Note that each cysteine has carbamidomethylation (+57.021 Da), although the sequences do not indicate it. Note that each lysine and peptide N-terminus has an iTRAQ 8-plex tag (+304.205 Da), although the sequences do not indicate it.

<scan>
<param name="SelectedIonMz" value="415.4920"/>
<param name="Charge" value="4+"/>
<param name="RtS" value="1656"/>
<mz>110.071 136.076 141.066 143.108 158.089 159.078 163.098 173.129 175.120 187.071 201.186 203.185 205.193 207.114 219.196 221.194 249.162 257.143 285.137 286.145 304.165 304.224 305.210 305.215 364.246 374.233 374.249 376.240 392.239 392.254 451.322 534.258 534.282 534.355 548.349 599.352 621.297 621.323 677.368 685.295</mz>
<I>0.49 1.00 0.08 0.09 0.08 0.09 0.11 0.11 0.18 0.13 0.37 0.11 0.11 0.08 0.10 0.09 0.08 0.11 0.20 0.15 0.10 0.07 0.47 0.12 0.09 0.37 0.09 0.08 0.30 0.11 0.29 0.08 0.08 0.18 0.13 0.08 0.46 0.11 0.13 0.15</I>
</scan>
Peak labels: y1 +K 451.322 | b1 +S 392.239 | b4 +VGE 677.368 | y2-CH4SO 534.355 | a1 364.246 | cleaved tag 305.210
Best match: SVGELATVM(+15.99)K
P(correct): 90%
Modified residues: oxidation on M9
Elemental formula: C58[13C]14H127N17[15N]2O22S
Mass error: -8.7 ppm
Explained intensity: 20%
Neutral mass: 1657.939 Da
Residues whose order the peaks leave open: V2-E4, L5-M9

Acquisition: Material from Felis catus was analysed. Conditions of this sample: time: 7 days post-infection. The sample was digested using trypsin. MS instrument: TripleTOF 5600.